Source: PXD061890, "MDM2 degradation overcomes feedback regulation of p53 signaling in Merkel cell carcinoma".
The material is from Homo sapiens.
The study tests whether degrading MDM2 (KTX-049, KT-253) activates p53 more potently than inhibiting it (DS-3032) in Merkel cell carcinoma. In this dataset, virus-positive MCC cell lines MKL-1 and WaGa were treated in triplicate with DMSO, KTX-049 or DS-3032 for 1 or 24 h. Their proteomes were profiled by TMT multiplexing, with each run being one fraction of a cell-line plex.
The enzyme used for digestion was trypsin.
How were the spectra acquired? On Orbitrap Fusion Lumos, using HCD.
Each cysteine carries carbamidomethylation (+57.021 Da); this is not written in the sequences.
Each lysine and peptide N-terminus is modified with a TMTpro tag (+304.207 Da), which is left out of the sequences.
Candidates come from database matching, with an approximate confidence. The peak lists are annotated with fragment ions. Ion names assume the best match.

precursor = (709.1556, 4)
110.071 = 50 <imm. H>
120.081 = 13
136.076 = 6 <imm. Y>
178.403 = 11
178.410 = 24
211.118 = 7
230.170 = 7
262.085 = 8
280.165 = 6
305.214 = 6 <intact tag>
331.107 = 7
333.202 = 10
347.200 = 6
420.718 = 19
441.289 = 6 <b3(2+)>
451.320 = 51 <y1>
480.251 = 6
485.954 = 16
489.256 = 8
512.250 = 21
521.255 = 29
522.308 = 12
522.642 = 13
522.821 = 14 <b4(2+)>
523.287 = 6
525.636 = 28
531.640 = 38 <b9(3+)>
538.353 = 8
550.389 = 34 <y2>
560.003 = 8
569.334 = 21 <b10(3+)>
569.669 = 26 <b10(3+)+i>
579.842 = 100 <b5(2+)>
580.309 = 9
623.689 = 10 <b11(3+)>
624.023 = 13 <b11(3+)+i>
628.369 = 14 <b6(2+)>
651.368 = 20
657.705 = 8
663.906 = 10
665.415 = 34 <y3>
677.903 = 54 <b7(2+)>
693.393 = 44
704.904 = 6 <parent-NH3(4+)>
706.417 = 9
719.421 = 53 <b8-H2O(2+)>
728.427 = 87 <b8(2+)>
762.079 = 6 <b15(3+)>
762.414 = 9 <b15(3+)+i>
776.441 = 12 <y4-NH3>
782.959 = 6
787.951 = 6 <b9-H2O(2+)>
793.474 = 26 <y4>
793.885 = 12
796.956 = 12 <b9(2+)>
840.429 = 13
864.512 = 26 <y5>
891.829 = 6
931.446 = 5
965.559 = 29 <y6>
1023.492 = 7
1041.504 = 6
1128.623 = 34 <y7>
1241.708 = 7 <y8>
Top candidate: KGSYNPVTHIYTAQDVK
Reliability: 99%
Alternatives: none
Modified residues: only the fixed ones | Calculated mass: 2832.5956 Da | Precursor error: -0.8 ppm | Intensity explained: 65% | Bonds covered: 14 of 16 | From protein: Beta-hexosaminidase subunit alpha (HEXA, P06865) | Position in protein: 224-240 | Measured neutral mass: 2832.593 Da | Order not shown by the fragments: K1-S3